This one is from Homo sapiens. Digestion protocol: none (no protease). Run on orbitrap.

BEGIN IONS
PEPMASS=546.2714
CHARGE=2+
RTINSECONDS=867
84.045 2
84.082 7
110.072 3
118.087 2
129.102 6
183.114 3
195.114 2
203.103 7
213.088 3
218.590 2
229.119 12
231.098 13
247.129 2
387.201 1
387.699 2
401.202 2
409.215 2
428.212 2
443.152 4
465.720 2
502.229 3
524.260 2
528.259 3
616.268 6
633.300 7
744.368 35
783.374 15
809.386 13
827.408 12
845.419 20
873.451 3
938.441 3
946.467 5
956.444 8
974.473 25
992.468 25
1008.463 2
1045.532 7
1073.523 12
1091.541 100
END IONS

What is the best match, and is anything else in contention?
TERDGGKTEV
Confidence: 0.99
Competing matches: none

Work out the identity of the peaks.
immonium E-18 (84.045); immonium K-17 (84.082); y1 (118.087); a2 (203.103); b2-18 (213.088); y2-18 (229.119); b2 (231.098); y2 (247.129); b3 (387.201); b4 (502.229); b6 (616.268); b7 (744.368); b8-18 (827.408); b8 (845.419); a9 (946.467); b9-18 (956.444); b9 (974.473); parent (1091.541)

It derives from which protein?
Very large A-kinase anchor protein (CRYBG3, Q68DQ2), residues 1746 to 1755.